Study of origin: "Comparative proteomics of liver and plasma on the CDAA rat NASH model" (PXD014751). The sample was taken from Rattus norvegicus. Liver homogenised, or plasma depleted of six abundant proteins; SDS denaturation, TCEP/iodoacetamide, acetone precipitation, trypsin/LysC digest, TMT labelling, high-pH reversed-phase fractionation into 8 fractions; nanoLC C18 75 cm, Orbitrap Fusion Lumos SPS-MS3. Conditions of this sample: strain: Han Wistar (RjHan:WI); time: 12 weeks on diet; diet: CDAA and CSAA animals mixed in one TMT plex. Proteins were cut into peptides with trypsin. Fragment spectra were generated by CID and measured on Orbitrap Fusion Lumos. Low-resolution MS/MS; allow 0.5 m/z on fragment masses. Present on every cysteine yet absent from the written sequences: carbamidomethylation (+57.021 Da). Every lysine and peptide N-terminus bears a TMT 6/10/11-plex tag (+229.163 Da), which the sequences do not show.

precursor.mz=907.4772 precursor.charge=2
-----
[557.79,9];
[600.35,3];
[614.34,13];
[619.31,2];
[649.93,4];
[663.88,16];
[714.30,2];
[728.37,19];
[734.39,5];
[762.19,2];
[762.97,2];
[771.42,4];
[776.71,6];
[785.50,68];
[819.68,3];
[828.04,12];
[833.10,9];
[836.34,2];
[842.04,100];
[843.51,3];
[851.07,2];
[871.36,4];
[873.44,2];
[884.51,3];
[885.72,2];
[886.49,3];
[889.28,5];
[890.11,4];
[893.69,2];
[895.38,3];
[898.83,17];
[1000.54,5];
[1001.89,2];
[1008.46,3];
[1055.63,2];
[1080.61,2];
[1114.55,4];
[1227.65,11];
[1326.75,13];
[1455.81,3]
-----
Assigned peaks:
557.79	b7²⁺
614.34	b8²⁺
619.31	b3
663.88	b9²⁺
728.37	b10²⁺
734.39	b4
785.50	b11²⁺
833.10	b12-H2O²⁺
842.04	b12²⁺
843.51	a5
871.36	b5
898.83	precursor-H2O²⁺
1000.54	b6
1080.61	y9
1114.55	b7
1227.65	b8
1326.75	b9
1455.81	b10
Suggested sequence: IFEDHENLVENLL
Confidence: 0.99
Modifications: only the fixed ones
Molecular formula: C79[13C]4H129N18[15N]O26
Monoisotopic mass: 1812.9461 Da
Error: -3.4 ppm
Bonds covered: 10 of 12
Neutral mass: 1812.940 Da
Specificity: one end was not made by the enzyme
Residues the ladder does not order: I1-E3